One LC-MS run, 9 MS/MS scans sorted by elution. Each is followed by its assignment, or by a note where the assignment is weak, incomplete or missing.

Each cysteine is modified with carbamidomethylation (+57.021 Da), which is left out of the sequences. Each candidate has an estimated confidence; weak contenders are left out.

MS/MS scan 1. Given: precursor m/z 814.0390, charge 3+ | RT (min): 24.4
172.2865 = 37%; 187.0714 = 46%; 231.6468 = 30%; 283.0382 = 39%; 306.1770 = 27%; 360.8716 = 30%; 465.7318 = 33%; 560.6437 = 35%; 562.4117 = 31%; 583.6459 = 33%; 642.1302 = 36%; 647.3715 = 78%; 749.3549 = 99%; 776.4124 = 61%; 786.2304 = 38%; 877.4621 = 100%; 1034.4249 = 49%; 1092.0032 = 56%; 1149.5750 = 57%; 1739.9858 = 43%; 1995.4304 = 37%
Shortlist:
1. AGEGSESADKETEGSQTEGAVSSVK | toss-up, 60%
Fragment ions:
| m/z | ion |
|---|---|
| 647.3715 | y7 |
| 776.4124 | y8 |
| 877.4621 | y9 |
| 1149.5750 | y12 |
| 1092.0032 | y22++ |

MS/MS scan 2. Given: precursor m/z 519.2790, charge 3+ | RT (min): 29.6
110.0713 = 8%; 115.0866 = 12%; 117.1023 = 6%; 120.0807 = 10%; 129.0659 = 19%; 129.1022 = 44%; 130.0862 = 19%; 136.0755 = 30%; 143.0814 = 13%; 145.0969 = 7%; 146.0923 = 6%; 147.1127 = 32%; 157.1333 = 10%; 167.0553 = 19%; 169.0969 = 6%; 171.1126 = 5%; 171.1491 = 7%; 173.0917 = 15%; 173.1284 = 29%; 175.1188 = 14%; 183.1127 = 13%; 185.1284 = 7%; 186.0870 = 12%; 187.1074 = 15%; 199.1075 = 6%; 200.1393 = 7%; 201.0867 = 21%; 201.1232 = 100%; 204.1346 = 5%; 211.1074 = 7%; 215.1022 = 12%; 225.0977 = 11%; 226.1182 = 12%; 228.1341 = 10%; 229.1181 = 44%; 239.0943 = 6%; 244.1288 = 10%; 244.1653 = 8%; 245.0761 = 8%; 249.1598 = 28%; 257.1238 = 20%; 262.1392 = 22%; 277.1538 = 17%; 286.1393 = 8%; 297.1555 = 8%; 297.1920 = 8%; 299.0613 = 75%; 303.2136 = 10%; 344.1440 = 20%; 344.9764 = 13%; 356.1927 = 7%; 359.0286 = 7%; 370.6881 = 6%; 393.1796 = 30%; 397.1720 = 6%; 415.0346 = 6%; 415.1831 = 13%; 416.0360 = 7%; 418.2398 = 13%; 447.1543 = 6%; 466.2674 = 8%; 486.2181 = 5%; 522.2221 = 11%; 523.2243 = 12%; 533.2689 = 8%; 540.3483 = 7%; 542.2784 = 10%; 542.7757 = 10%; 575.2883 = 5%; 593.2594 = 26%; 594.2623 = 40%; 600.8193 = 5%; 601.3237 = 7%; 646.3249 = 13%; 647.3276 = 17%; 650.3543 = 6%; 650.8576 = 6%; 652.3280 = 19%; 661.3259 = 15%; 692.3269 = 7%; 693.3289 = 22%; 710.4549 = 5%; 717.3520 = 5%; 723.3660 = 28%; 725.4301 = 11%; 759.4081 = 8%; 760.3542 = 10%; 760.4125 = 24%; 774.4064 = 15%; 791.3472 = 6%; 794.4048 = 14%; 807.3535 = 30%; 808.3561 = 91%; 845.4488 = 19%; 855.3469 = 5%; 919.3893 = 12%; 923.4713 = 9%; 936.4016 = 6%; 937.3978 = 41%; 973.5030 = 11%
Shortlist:
1. AGQVVQQALQDDRK | very likely, 90%
Theoretical neutral mass: 1554.8114 Da; Protein: Inositol-1-monophosphatase (IMPA1, A0A671Z4X4); Species: Sparus aurata
Fragment ions:
| m/z | ion |
|---|---|
| 147.1127 | y1 |
| 303.2136 | y2 |
| 418.2398 | y3 |
| 533.2689 | y4 |
| 661.3259 | y5 |
| 774.4064 | y6 |
| 845.4488 | y7 |
| 973.5030 | y8 |
| 600.8193 | y10++ |
| 650.3543 | y11++ |
| 129.0659 | b2 |
| 257.1238 | b3 |
| 356.1927 | b4 |
| 129.1022 | y1-H2O |
| 130.0862 | y1-NH3 |
| 542.2784 | y9-H2O++ |
| 542.7757 | y9-NH3++ |
| 601.3237 | y10++ isotope |
| 650.8576 | y11++ isotope |
Probably co-isolated: VEDVAEMDK (2+, m/z 518.24): b2 229.1181, y2 262.1392, b3 344.1440, y3 393.1796, y4 522.2221, y5 593.2594, y6 692.3269, y7 807.3535, y8 936.4016

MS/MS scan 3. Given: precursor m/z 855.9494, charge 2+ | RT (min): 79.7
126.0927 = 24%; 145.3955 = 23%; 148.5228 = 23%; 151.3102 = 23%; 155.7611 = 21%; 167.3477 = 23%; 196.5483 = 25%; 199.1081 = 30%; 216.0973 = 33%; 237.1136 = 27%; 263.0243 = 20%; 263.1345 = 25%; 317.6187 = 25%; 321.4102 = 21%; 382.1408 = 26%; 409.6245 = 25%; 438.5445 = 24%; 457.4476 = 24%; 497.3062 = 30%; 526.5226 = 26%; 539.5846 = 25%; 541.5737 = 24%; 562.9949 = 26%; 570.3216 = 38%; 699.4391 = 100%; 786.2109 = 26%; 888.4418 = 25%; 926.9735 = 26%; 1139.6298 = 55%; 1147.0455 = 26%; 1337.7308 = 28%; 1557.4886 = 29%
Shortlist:
1. ASSQPTPEVDPQTILK | toss-up, 60%
Fragment ions:
| m/z | ion |
|---|---|
| 699.4391 | y6 |
| 1139.6298 | y10 |
| 570.3216 | y10++ |
| 1337.7308 | y12 |

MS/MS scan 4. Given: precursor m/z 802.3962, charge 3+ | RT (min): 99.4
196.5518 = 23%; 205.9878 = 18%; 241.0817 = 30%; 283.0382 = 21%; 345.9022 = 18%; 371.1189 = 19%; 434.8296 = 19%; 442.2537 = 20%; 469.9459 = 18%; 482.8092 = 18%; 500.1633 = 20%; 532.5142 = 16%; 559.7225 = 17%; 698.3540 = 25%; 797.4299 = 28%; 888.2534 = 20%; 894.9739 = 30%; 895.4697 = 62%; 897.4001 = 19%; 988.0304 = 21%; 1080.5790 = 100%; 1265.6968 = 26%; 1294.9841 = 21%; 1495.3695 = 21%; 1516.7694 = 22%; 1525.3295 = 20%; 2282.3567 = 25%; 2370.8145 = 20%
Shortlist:
1. (ac)-SEGDSVGESIHGKPSVVGAFFTR | very likely, 90%
Theoretical neutral mass: 2404.1659 Da; Protein: Protein RER1 (RER1, A0A671XCX7); Species: Sparus aurata
Fragment ions:
| m/z | ion |
|---|---|
| 698.3540 | y6 |
| 797.4299 | y7 |
| 1080.5790 | y10 |
| 1265.6968 | y12 |
| 894.9739 | y17++ |
| 988.0304 | y19++ |
| 241.0817 | b2-H2O |
| 500.1633 | b5-H2O |
| 895.4697 | y17++ isotope |

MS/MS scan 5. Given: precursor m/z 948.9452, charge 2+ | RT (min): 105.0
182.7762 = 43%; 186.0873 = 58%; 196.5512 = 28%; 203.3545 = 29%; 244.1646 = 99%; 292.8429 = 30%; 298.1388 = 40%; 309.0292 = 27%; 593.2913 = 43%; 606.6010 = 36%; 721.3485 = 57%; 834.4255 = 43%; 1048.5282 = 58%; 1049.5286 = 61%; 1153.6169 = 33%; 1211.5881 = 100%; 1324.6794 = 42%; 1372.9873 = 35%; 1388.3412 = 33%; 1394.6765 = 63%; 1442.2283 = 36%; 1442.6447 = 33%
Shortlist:
1. GQEEELYVDIGAYGEPK | near certain, 99%
Theoretical neutral mass: 1895.8789 Da; Protein: Delta(24)-sterol reductase (DHCR24, A0A671UYJ1); Species: Sparus aurata
Fragment ions:
| m/z | ion |
|---|---|
| 244.1646 | y2 |
| 593.2913 | y5 |
| 721.3485 | y7 |
| 834.4255 | y8 |
| 1048.5282 | y10 |
| 1211.5881 | y11 |
| 1324.6794 | y12 |
| 186.0873 | b2 |
| 1049.5286 | y10 isotope |

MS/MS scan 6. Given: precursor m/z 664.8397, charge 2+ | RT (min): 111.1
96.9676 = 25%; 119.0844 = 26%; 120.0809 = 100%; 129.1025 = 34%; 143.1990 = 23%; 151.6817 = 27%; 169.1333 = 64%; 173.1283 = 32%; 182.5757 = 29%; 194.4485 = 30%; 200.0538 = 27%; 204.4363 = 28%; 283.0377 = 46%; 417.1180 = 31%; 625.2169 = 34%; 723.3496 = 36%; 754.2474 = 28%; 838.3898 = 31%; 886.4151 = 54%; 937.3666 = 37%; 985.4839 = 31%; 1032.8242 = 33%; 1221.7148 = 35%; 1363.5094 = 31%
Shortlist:
1. VFPVYMNSLMK | very likely, 90%
Theoretical neutral mass: 1327.6669 Da; Protein: SEC24 homolog D, COPII coat complex component (SEC24D, A0A671YUA6); Species: Sparus aurata
Fragment ions:
| m/z | ion |
|---|---|
| 723.3496 | y6 |
| 886.4151 | y7 |
| 985.4839 | y8 |
| 129.1025 | y1-H2O |
| 120.0809 | Imm-F |

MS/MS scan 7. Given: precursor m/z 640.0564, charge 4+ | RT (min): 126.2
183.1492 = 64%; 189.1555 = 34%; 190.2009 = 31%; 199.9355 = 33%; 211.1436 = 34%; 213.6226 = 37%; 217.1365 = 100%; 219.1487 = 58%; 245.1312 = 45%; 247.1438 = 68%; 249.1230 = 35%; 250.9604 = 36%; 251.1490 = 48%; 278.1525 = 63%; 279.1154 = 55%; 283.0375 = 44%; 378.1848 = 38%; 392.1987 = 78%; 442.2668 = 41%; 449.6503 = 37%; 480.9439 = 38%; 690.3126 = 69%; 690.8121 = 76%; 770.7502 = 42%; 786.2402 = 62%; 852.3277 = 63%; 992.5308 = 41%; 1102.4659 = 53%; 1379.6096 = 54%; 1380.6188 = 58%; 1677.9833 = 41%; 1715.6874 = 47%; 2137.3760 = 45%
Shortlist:
1. IMFVFESPLNPGNEEMGHHLMK | toss-up, 60%
Fragment ions:
| m/z | ion |
|---|---|
| 278.1525 | y2 |
| 1379.6096 | y12 |
| 690.3126 | y12++ |
| 245.1312 | b2 |
| 392.1987 | b3 |
| 217.1365 | a2 |
| 378.1848 | int(MFV) |
| 690.8121 | y12++ isotope |
| 1380.6188 | y12 isotope |

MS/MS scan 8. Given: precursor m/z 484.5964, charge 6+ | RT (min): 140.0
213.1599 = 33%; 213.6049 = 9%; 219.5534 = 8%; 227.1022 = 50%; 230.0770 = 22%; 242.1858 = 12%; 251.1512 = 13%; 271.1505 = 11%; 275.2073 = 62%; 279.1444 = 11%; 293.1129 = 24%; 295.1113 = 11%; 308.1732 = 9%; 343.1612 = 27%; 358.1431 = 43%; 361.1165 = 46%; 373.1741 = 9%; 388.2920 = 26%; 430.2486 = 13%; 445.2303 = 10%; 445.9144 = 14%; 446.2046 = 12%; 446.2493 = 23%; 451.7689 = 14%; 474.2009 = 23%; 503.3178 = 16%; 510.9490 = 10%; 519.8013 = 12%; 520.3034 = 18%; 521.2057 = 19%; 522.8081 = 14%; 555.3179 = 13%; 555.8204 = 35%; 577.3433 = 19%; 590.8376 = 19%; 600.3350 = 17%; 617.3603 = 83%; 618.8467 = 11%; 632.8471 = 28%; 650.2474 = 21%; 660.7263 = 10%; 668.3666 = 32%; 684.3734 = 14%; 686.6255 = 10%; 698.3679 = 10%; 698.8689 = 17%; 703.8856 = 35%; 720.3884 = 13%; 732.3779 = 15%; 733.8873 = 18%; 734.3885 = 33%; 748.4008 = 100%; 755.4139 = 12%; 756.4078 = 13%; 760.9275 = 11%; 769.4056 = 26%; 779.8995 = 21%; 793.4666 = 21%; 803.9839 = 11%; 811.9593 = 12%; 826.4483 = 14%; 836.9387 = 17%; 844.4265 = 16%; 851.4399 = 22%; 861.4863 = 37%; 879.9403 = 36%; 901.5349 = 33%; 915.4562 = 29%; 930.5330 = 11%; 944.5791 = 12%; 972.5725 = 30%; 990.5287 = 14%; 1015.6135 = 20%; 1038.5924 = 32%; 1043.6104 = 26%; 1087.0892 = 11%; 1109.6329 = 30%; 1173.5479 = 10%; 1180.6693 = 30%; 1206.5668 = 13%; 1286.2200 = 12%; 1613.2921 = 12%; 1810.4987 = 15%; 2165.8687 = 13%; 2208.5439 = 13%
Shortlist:
1. VLAAGGRPIIGHLHPEMYEIMNDIKK | very likely, 90%
Theoretical neutral mass: 2901.5357 Da; Protein: Alanine--glyoxylate aminotransferase (AGXT, A0A671UVS9); Species: Sparus aurata
Fragment ions:
| m/z | ion |
|---|---|
| 275.2073 | y2 |
| 388.2920 | y3 |
| 503.3178 | y4 |
| 617.3603 | y5 |
| 748.4008 | y6 |
| 861.4863 | y7 |
| 990.5287 | y8 |
| 213.1599 | b2 |
| 600.3350 | y5-NH3 |
| 271.1505 | int(GGR) |
| 308.1732 | int(IGH) |
| 343.1612 | int(NDI) |
| 358.1431 | int(PEM) |
| 361.1165 | int(MND) |
| 445.2303 | int(GHLH) |
| 474.2009 | int(IMND) |
| 521.2057 | int(PEMY) |
| 650.2474 | int(PEMYE) |

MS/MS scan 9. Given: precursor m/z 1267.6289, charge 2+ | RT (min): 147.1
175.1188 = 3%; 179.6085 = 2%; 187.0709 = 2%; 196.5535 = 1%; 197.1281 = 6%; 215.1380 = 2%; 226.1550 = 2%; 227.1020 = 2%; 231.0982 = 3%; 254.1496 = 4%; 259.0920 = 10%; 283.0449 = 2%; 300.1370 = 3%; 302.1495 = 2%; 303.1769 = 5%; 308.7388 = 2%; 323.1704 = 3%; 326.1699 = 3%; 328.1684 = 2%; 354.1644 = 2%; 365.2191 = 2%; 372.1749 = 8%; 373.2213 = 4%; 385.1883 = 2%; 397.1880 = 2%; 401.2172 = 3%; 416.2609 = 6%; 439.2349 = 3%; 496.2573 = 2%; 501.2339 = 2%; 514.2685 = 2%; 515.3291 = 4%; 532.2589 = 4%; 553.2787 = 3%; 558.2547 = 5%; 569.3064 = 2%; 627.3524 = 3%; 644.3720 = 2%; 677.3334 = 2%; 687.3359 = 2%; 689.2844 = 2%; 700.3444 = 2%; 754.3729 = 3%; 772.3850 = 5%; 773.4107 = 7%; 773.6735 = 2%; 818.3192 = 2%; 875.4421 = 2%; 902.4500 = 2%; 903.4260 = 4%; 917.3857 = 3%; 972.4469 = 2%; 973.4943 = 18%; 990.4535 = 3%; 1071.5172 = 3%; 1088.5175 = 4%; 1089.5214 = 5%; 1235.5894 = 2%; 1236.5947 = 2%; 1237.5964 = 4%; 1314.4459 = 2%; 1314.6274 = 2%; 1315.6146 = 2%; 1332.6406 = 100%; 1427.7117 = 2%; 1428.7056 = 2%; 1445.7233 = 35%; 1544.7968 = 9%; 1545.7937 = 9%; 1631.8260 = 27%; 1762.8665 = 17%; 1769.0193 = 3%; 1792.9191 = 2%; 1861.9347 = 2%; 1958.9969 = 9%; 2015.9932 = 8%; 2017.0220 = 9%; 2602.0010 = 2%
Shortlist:
1. EEIFGPVMSVLPFDAEEEVIQR | near certain, 99%
Theoretical neutral mass: 2533.2410 Da; Protein: Aldehyde dehydrogenase 9 family, member A1a, tandem duplicate 1 (ALDH9A1, A0A671UY79); Species: Sparus aurata
Fragment ions:
| m/z | ion |
|---|---|
| 175.1188 | y1 |
| 303.1769 | y2 |
| 416.2609 | y3 |
| 515.3291 | y4 |
| 644.3720 | y5 |
| 773.4107 | y6 |
| 902.4500 | y7 |
| 973.4943 | y8 |
| 1088.5175 | y9 |
| 1235.5894 | y10 |
| 1332.6406 | y11 |
| 1445.7233 | y12 |
| 1544.7968 | y13 |
| 1631.8260 | y14 |
| 1762.8665 | y15 |
| 1861.9347 | y16 |
| 1958.9969 | y17 |
| 2015.9932 | y18 |
| 259.0920 | b2 |
| 372.1749 | b3 |
| 772.3850 | b7 |
| 903.4260 | b8 |
| 990.4535 | b9 |
| 1089.5214 | b10 |
| 1314.6274 | y11-H2O |
| 1315.6146 | y11-NH3 |
| 1427.7117 | y12-H2O |
| 354.1644 | b3-H2O |
| 501.2339 | b4-H2O |
| 558.2547 | b5-H2O |
| 754.3729 | b7-H2O |
| 972.4469 | b9-H2O |
| 1071.5172 | b10-H2O |
| 231.0982 | a2 |
| 187.0709 | int(DA) |
| 197.1281 | int(PV) |
| 254.1496 | int(GPV) |
| 302.1495 | int(FGP) |
| 328.1684 | int(PVM) |
| 385.1883 | int(GPVM) |
| 401.2172 | int(FGPV) |
| 514.2685 | int(PVMSV) |
| 627.3524 | int(PVMSVL) |
| 1236.5947 | y10 isotope |
| 1428.7056 | y12-H2O isotope |
| 1545.7937 | y13 isotope |

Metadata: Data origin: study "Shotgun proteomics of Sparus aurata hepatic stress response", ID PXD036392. Sample from Sparus aurata. Liver proteins extracted in urea/thiourea/CHAPS, cleaned up, SP3 digestion with Trypsin/LysC; 500 ng peptides on nanoLC (50 cm C18 EASY-Spray) coupled to Q Exactive, positive-mode DDA top-10 HCD, label-free. Sample details: material: liver; trial: overcrowding; time: 54 days. Peptides were produced with trypsin as the protease. The peptides were measured on Q Exactive.